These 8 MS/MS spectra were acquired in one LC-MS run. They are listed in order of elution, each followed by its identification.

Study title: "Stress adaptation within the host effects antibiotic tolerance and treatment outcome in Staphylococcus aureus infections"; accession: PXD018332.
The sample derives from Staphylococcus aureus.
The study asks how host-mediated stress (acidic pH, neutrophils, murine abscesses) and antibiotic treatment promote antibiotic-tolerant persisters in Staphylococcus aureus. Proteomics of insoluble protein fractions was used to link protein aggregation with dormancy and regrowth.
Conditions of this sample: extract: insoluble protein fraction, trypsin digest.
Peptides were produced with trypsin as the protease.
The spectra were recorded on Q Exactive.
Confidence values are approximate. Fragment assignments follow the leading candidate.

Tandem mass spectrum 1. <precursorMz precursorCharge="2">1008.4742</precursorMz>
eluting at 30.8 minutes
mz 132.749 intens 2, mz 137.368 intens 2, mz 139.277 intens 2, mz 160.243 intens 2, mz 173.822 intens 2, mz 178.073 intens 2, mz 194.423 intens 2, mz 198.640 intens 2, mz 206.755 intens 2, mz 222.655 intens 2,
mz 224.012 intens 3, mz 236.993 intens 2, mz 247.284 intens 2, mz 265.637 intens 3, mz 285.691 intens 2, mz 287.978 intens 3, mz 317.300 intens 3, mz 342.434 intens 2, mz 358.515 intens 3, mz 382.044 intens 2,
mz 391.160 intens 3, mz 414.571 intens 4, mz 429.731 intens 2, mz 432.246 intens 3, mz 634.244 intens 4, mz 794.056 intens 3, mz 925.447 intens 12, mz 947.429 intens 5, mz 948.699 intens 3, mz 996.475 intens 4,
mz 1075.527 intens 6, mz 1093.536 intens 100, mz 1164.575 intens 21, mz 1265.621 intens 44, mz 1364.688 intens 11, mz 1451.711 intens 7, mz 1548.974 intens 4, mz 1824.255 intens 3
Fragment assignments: internal FEN = 391.160; y4 = 432.246; b6-H2O = 634.244; y9 = 925.447; y10 = 996.475; y11-H2O = 1075.527; y11 = 1093.536; y12 = 1164.575; y13 = 1265.621; y14 = 1364.688; y15 = 1451.711
Candidates:
1) SSFENSVTAPAGNQGHGLDK | highly likely, 90%
Theoretical neutral mass: 2014.9344 Da
Bonds covered: 8 of 19
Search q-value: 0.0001

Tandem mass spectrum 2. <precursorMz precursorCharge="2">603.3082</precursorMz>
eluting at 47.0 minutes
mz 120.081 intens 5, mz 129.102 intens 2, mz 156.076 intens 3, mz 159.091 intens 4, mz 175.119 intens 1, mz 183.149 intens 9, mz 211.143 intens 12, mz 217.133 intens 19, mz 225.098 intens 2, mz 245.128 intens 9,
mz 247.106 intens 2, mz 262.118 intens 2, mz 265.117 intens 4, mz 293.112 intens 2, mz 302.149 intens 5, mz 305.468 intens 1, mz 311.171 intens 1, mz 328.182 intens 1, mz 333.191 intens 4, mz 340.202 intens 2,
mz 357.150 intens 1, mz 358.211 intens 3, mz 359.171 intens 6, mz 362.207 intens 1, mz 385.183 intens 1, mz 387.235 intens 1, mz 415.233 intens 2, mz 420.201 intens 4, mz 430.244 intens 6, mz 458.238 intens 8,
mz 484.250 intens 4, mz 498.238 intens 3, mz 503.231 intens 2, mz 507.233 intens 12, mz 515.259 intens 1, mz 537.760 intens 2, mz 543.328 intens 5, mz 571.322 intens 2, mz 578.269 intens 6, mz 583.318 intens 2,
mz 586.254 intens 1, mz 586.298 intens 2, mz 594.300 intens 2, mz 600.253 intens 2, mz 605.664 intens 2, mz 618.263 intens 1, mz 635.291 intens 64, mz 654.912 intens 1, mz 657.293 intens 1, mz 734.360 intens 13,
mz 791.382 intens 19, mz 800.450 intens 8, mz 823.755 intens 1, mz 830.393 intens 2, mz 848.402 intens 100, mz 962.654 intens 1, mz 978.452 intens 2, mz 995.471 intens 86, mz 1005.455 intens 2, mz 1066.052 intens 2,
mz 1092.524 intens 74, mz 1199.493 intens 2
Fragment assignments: immonium F = 120.081; y1 = 175.119; a2 = 183.149; b2 = 211.143; internal PF-CO = 217.133; internal PF = 245.128; internal FGG = 262.118; internal PFG = 302.149; b3-H2O = 340.202; b3 = 358.211; y8-NH3++ = 359.171; b4 = 415.233; y4 = 420.201; internal PFGGV = 458.238; y11++ = 498.238; y5 = 507.233; internal PFGGVG = 515.259; y12-H2O++ = 537.760; a6 = 543.328; b6 = 571.322; y6 = 578.269; prec-H2O++ = 594.300; y7-NH3 = 618.263; y7 = 635.291; y8 = 734.360; y9 = 791.382; y10-H2O = 830.393; y10 = 848.402; y11-NH3 = 978.452; y11 = 995.471; y12 = 1092.524
Candidates:
1) LPFGGVGASGMGR | almost certain, 99%
Theoretical neutral mass: 1204.6023 Da
Bonds covered: 10 of 12
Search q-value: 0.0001

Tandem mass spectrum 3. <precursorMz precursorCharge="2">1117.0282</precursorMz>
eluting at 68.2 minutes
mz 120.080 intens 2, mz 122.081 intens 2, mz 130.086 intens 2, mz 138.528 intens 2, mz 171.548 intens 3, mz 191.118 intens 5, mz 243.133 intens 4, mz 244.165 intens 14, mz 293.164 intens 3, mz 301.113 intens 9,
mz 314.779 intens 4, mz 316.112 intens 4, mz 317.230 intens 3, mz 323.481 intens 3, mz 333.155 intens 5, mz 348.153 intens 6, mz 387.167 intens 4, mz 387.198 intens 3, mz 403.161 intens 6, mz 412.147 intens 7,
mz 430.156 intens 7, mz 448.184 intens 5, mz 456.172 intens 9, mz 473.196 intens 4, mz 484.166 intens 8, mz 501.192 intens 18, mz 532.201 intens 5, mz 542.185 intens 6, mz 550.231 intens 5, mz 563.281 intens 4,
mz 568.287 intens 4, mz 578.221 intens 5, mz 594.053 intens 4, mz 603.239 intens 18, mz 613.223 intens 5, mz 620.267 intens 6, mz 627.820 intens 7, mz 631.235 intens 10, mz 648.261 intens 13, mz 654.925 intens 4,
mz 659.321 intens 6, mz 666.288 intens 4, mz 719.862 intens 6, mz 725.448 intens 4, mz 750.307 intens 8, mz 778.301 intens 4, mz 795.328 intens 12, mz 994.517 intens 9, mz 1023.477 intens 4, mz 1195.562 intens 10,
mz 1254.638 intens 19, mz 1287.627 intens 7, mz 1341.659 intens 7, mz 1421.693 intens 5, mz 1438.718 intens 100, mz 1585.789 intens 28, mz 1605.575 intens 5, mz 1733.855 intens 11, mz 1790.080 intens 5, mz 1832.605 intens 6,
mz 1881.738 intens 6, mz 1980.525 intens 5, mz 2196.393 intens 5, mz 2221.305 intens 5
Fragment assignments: immonium F = 120.080; y1-NH3 = 130.086; y2 = 244.165; internal DNA = 301.113; b3 = 316.112; internal NAF = 333.155; internal SPY = 348.153; b4-H2O = 412.147; b4 = 430.156; internal DNAF = 448.184; a5 = 473.196; b5-NH3 = 484.166; b5 = 501.192; a6 = 620.267; y11++ = 627.820; b6-NH3 = 631.235; b6 = 648.261; y13++ = 719.862; b7-NH3 = 778.301; b7 = 795.328; y9 = 994.517; y11 = 1254.638; y12 = 1341.659; y13-NH3 = 1421.693; y13 = 1438.718; y14 = 1585.789
Candidates:
1) AEDNAFFPSPYSLSQYTAPK | highly likely, 90%
Theoretical neutral mass: 2232.0375 Da
Bonds covered: 9 of 19
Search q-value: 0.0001

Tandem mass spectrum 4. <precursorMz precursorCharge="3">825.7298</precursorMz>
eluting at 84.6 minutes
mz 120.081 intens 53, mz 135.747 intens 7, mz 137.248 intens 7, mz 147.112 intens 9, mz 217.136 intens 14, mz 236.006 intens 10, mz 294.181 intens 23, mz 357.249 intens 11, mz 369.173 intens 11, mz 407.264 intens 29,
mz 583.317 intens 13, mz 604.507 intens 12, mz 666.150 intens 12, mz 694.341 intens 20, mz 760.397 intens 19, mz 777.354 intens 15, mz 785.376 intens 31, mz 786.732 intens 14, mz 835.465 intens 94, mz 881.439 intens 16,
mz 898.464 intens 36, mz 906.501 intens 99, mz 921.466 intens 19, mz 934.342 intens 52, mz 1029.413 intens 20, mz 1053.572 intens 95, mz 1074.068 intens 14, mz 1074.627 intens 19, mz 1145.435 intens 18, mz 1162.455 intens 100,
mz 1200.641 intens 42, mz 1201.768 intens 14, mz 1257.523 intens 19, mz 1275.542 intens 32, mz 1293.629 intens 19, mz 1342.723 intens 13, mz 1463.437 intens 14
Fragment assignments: immonium F = 120.081; y1 = 147.112; a2 = 217.136; y2 = 294.181; y3 = 407.264; y7 = 835.465; y8 = 906.501; b8 = 934.342; b9-H2O = 1029.413; y9 = 1053.572; b10-NH3 = 1145.435; b10 = 1162.455; y10 = 1200.641; b11-H2O = 1257.523; b11 = 1275.542
Candidates:
1) IMSDNEEDIDIFFASNQVLFK | highly likely, 90%
Theoretical neutral mass: 2474.1675 Da
Bonds covered: 9 of 20
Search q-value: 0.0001
Probable co-eluting peptide: QGVQGISDLIAVSGEVNLDFADVK (3+, m/z 825.43): b6 = 583.317; y6 = 694.341; b8 = 785.376; b9 = 898.464; y8 = 921.466; y12 = 1293.629

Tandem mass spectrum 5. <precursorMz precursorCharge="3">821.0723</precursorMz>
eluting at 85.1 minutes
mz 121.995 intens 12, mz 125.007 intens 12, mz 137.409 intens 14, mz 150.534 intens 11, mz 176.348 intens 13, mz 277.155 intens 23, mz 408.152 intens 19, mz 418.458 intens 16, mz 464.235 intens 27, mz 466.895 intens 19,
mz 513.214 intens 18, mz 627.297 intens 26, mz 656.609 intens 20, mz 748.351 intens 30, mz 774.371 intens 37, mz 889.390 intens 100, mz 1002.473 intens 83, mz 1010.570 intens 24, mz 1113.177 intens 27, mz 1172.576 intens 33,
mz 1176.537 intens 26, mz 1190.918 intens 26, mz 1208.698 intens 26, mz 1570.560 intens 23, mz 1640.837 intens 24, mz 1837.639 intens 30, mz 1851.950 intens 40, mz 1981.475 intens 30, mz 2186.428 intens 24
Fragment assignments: b2 = 277.155; y4 = 464.235; y5 = 627.297; b7 = 748.351; y6 = 774.371; y7 = 889.390; y8 = 1002.473; y10 = 1172.576; b11 = 1176.537
Candidates:
1) YITPDGTELEGLGILDFYTESK | highly likely, 90%
Theoretical neutral mass: 2460.1948 Da
Bonds covered: 9 of 21
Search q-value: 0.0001

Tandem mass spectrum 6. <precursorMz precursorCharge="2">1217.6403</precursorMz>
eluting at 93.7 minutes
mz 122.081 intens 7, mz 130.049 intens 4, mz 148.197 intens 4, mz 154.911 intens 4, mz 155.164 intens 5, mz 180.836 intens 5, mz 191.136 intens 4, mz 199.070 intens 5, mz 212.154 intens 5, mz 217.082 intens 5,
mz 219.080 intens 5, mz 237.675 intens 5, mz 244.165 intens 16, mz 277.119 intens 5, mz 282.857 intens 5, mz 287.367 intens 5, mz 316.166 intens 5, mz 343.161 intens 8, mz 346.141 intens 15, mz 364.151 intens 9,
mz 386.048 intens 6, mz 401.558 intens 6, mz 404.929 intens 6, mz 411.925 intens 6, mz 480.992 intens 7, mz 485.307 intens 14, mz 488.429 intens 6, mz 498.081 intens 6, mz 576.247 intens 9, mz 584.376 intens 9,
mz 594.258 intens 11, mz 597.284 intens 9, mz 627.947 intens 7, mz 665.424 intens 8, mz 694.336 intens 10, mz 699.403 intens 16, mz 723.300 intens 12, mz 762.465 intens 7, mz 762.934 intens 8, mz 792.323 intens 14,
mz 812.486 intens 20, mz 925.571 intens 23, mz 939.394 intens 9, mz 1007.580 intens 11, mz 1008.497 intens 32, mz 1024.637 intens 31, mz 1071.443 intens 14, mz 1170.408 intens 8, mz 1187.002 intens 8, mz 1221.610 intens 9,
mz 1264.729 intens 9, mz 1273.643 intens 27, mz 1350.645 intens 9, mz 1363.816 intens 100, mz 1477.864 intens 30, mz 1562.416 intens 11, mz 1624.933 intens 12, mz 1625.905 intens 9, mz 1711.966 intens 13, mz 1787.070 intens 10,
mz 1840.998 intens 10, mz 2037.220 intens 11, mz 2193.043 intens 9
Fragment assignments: internal DT-H2O = 199.070; internal DT = 217.082; y2 = 244.165; internal FE = 277.119; internal DVQ = 343.161; b3 = 346.141; internal DTF = 364.151; y4 = 485.307; b5-H2O = 576.247; y5 = 584.376; b5 = 594.258; internal PEIVIL = 665.424; y6 = 699.403; b6 = 723.300; b7-H2O = 792.323; y7 = 812.486; y8 = 925.571; b8-H2O = 939.394; y9 = 1024.637; b9 = 1071.443; y12 = 1363.816; y13 = 1477.864; y14 = 1624.933; y15 = 1711.966; y16 = 1840.998
Candidates:
1) VMDTFESFNPEIVILDVQLPK | highly likely, 90%
Theoretical neutral mass: 2433.2501 Da
Bonds covered: 13 of 20
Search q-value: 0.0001

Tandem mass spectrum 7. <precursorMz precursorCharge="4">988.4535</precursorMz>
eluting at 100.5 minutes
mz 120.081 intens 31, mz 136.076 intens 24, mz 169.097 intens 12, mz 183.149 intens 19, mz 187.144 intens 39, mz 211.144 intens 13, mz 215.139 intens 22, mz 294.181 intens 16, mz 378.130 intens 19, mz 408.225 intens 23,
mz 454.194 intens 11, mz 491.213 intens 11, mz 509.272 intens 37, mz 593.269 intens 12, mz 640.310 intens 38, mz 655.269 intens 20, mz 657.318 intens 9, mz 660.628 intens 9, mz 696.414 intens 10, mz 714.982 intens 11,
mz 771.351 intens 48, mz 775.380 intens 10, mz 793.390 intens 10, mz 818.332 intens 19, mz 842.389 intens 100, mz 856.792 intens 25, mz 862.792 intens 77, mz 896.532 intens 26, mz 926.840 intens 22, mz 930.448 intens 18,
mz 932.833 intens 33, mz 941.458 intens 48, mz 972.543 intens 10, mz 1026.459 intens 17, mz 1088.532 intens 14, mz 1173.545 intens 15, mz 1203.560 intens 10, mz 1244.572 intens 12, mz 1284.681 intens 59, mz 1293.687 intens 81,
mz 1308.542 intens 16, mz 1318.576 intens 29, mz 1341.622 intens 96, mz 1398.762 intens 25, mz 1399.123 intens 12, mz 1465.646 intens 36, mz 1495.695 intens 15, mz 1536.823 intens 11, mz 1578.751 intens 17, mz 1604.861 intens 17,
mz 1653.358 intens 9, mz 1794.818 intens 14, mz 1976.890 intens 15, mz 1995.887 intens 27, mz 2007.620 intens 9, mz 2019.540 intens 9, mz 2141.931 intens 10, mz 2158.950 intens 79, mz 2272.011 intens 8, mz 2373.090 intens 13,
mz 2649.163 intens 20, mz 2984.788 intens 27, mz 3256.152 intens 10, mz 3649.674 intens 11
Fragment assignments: immonium F = 120.081; immonium Y = 136.076; a2 = 187.144; b2 = 215.139; y2 = 294.181; internal FDD = 378.130; y3 = 408.225; internal PGPSD = 454.194; internal LFDD = 491.213; y4 = 509.272; y10-H2O++ = 593.269; y5 = 640.310; y6 = 771.351; y7 = 842.389; y8 = 941.458; y9 = 1088.532; y10 = 1203.560; y11 = 1318.576; y12 = 1465.646; y13 = 1578.751; b22 = 2373.090
Candidates:
1) TLPAFSVQYHPEANPGPSDSNYLFDDFVAMMTNFK | highly likely, 90%
Theoretical neutral mass: 3949.7968 Da
Bonds covered: 13 of 34
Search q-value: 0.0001

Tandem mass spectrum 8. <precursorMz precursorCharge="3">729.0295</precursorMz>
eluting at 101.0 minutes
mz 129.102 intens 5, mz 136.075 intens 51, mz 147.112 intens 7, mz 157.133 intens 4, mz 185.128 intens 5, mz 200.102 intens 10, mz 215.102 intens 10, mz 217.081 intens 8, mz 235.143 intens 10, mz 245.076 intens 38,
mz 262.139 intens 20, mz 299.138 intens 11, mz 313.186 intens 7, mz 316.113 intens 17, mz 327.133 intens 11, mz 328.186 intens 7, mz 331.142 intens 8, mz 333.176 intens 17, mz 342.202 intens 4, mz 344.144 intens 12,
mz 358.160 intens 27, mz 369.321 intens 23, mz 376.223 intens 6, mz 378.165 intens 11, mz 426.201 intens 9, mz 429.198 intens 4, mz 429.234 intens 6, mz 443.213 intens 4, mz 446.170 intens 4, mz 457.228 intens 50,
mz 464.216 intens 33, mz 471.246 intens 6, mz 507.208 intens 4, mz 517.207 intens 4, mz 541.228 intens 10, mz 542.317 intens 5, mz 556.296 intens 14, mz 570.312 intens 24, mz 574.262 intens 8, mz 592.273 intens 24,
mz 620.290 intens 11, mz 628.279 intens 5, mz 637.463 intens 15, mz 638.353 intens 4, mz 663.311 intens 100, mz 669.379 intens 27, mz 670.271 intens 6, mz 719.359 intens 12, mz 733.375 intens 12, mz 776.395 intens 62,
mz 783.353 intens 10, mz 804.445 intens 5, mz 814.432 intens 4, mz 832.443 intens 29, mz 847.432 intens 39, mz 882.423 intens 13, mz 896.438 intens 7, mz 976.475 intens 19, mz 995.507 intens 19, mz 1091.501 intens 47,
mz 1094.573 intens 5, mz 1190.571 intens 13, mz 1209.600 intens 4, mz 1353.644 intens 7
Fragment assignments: y1-H2O = 129.102; immonium Y = 136.075; y1 = 147.112; internal AI-CO = 157.133; internal AI = 185.128; internal AQ = 200.102; internal VD = 215.102; internal DE-CO = 217.081; internal DE = 245.076; y2 = 262.139; internal YY-CO = 299.138; internal IAQ = 313.186; internal DEA = 316.113; internal YY = 327.133; b3 = 328.186; internal AQM = 331.142; y3 = 333.176; internal EIV = 342.202; internal VDE = 344.144; internal DEI = 358.160; internal IVY = 376.223; internal YVD = 378.165; internal VYY = 426.201; internal DEAI = 429.198; a4 = 429.234; internal QMAD = 446.170; b4 = 457.228; y4 = 464.216; internal YVDE = 507.208; internal YYVD = 541.228; a5 = 542.317; b5 = 570.312; y5-H2O = 574.262; y5 = 592.273; y6 = 663.311; b6 = 669.379; y7 = 776.395; a7 = 804.445; b7-H2O = 814.432; b7 = 832.443; y8 = 847.432; y9 = 976.475; b8 = 995.507; y10 = 1091.501; b9 = 1094.573; y11 = 1190.571; b10 = 1209.600
Candidates:
1) IVDEIVYYVDEAIAQMADK | almost certain, 99%
Theoretical neutral mass: 2184.0660 Da
Bonds covered: 16 of 18
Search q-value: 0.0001